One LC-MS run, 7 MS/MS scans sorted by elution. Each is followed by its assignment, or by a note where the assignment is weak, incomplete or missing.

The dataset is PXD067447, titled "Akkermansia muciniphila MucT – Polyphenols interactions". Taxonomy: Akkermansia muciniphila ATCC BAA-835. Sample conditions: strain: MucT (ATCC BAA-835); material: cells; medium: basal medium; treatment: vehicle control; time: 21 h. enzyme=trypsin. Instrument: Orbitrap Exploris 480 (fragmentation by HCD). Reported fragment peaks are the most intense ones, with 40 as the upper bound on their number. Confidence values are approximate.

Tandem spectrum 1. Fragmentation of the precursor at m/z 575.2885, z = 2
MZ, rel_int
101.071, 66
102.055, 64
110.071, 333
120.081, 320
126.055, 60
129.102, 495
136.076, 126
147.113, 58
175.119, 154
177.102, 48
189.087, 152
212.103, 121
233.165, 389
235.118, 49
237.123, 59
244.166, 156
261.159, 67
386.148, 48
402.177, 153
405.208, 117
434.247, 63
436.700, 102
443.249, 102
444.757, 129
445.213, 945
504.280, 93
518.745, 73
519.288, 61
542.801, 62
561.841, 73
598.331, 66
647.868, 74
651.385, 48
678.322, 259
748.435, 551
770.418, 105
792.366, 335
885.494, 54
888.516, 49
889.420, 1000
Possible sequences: {"LFPNC[+71.0371]VTER": "90%"}
Ions assigned: {"102.055": "immonium E", "120.081": "immonium F", "175.119": "y1", "212.103": "internal PN", "233.165": "a2", "261.159": "b2", "386.148": "internal PNC[+71.0371]", "405.208": "y3", "436.700": "y7-NH3²⁺", "445.213": "y7²⁺", "504.280": "y4", "518.745": "y8²⁺", "678.322": "y5", "792.366": "y6", "889.420": "y7"}

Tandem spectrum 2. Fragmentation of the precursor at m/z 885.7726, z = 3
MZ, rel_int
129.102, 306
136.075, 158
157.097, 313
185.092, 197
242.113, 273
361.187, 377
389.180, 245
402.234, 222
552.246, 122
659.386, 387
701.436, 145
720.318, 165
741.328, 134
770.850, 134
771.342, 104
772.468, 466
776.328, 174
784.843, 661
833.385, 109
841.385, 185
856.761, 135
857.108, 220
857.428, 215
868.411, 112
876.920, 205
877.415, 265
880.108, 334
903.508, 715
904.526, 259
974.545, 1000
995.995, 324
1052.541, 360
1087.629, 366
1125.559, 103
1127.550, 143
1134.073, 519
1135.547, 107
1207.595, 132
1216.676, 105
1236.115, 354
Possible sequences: {"SPGFYLSRQDC[+71.0371]NELAMLTRPGTK": "65%"}
Ions assigned: {"129.102": "y1-H2O", "136.075": "immonium Y", "157.097": "a2", "185.092": "b2", "242.113": "b3", "361.187": "a4", "389.180": "b4", "402.234": "y4", "552.246": "b5", "659.386": "y6", "720.318": "b12²⁺", "772.468": "y7", "776.328": "b13-NH3²⁺", "784.843": "b13²⁺", "841.385": "b14²⁺", "856.761": "y22³⁺", "880.108": "precursor-NH3³⁺", "903.508": "y8", "974.545": "y9", "995.995": "y17²⁺", "1052.541": "y18²⁺", "1087.629": "y10", "1125.559": "y19-NH3²⁺", "1127.550": "b19²⁺", "1134.073": "y19²⁺", "1207.595": "y20²⁺", "1216.676": "y11", "1236.115": "y21²⁺"}

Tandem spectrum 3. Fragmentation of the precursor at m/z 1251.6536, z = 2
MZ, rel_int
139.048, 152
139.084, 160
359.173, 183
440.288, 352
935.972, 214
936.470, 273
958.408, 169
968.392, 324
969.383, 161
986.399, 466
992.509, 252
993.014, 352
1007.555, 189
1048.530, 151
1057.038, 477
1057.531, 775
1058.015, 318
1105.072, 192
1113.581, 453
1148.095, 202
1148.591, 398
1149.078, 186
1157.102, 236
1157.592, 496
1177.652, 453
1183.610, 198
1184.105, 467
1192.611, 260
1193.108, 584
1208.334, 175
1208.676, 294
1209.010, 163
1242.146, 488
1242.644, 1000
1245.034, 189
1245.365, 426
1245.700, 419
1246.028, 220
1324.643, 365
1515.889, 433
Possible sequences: {"ELMDCGLSHPLKPGHVGVLELSAV isolated at M+1": "90%"}
Ions assigned: {"935.972": "b18²⁺", "936.470": "b18²⁺ 13C", "958.408": "a9", "968.392": "b9-H2O", "986.399": "b9", "992.509": "b19²⁺", "993.014": "b19²⁺ 13C", "1048.530": "b20-NH3²⁺", "1057.038": "b20²⁺", "1057.531": "b20²⁺ 13C", "1105.072": "b21-NH3²⁺", "1113.581": "b21²⁺", "1148.095": "b22-H2O²⁺", "1148.591": "b22-NH3²⁺", "1157.102": "b22²⁺", "1177.652": "y12", "1183.610": "b23-H2O²⁺", "1184.105": "b23-NH3²⁺", "1192.611": "b23²⁺", "1193.108": "b23²⁺ 13C", "1242.146": "precursor-H2O²⁺", "1242.644": "precursor-NH3²⁺", "1324.643": "b12", "1515.889": "y15"}

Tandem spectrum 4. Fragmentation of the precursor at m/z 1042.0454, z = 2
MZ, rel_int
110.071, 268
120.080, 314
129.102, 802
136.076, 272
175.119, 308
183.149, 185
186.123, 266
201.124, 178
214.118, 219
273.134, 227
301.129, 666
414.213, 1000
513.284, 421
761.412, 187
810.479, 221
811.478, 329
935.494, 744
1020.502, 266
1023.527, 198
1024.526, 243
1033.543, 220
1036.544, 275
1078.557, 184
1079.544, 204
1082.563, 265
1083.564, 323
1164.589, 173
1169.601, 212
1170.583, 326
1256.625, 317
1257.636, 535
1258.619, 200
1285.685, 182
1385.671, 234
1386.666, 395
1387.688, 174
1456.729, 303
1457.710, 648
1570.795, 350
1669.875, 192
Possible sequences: {"NWIVIAESSFPAYTGTGIR isolated at M+1": "99%"}
Ions assigned: {"120.080": "immonium F", "136.076": "immonium Y", "175.119": "y1", "273.134": "a2", "301.129": "b2", "414.213": "b3", "513.284": "b4", "935.494": "y9", "1082.563": "y10", "1083.564": "y10 13C", "1169.601": "y11", "1256.625": "y12", "1257.636": "y12 13C", "1385.671": "y13", "1386.666": "y13 13C"}

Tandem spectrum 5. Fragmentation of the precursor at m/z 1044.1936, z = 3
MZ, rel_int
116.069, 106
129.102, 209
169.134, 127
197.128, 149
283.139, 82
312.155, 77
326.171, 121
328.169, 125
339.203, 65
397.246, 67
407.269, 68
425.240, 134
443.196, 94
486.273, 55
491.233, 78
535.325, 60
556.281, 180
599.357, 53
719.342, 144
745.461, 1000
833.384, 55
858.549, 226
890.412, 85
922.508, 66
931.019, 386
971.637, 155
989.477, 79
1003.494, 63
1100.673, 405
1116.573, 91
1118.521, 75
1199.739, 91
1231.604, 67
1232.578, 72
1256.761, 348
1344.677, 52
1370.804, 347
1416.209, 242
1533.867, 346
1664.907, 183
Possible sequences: {"NGKPELAIDFEKLEAELSNDILAEGEER isolated at M+1": "30%"}
Ions assigned: {"283.139": "b3-NH3", "1232.578": "y11"}

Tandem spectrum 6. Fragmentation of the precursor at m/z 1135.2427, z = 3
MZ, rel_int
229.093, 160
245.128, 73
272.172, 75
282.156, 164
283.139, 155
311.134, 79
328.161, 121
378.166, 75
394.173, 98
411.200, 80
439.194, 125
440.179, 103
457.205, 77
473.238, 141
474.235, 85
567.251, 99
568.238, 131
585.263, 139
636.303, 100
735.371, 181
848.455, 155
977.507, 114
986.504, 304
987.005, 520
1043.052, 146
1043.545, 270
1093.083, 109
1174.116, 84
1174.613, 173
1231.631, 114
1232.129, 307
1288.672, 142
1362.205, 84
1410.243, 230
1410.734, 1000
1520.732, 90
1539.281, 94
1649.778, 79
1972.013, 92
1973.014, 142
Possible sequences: {"GNGVEQPFIDYVLPLIQGETAMQKEC[+71.0371]SLPR": "30%"}
Ions assigned: {"229.093": "b3", "272.172": "y2", "311.134": "b4-NH3", "328.161": "b4", "378.166": "internal DYV", "439.194": "b5-H2O", "440.179": "b5-NH3", "457.205": "b5", "473.238": "internal PFID", "567.251": "b6-H2O", "568.238": "b6-NH3", "585.263": "b6", "636.303": "internal PFIDY", "735.371": "internal PFIDYV", "977.507": "y17-H2O²⁺", "986.504": "y17²⁺", "987.005": "y17²⁺ 13C", "1043.052": "y18²⁺", "1043.545": "y18²⁺ 13C", "1174.116": "y20²⁺", "1174.613": "y20²⁺ 13C", "1231.631": "y21²⁺", "1232.129": "y21²⁺ 13C", "1410.243": "y24²⁺", "1520.732": "y13", "1972.013": "y17", "1973.014": "y17 13C"}

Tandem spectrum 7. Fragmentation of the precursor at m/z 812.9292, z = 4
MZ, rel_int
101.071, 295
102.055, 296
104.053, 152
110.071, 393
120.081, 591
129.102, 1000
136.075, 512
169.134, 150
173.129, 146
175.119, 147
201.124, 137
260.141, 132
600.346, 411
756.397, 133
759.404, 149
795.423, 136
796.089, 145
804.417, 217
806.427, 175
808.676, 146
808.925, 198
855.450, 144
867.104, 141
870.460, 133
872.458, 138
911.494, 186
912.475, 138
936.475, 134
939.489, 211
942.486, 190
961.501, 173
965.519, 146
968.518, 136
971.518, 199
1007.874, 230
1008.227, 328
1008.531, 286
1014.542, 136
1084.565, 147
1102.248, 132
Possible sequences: {"RSQSLSWVQSLVHEALLTAFEQHPAVASR isolated at M+1": "15%", "RSQSLSWVQ[+0.9840]SLVHEALLTAFEQHPAVASR": "5%", "RSQ[+0.9840]SLSWVQSLVHEALLTAFEQHPAVASR": "5%"}
Ions assigned (best match): {"101.071": "immonium Q", "102.055": "immonium E", "110.071": "immonium H", "120.081": "immonium F", "175.119": "y1", "600.346": "y6", "870.460": "y16²⁺", "911.494": "b16²⁺", "939.489": "b25³⁺"}